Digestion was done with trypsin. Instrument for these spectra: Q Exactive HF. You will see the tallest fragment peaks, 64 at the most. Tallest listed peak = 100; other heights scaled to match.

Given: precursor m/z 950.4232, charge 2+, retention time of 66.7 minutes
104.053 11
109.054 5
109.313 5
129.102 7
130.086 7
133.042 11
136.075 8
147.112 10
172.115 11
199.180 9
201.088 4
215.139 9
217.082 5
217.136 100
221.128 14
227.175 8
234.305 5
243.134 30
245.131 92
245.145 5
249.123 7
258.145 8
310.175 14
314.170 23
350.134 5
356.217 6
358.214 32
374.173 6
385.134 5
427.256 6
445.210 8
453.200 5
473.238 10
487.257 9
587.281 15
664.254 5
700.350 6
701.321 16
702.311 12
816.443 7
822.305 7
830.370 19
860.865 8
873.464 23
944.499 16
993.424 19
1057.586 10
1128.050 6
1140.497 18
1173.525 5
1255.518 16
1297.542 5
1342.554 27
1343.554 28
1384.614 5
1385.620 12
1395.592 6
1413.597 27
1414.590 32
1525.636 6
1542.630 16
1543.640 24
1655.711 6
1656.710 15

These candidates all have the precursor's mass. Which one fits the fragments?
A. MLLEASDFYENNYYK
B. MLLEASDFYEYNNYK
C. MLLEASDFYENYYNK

MLLEASDFYENNYYK, candidate A. Matched b and y ions: 16 for A, 14 for B and 14 for C.

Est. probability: 99%
Peak labels:
104.053 M immonium
129.102 y1-H2O
130.086 y1-NH3
136.075 Y immonium
147.112 y1
199.180 internal LL-CO
201.088 internal EA
215.139 internal LE-CO
217.136 a2
227.175 internal LL
243.134 internal LE
245.131 b2
310.175 y2
314.170 internal LEA
350.134 internal SDF
356.217 internal LLE
358.214 b3
427.256 internal LLEA
473.238 y3
487.257 b4
587.281 y4
701.321 y5
830.370 y6
993.424 y7
1140.497 y8
1255.518 y9
1342.554 y10
1343.554 y10 iso1
1395.592 y11-H2O
1413.597 y11
1414.590 y11 iso1
1542.630 y12
1543.640 y12 iso1
1655.711 y13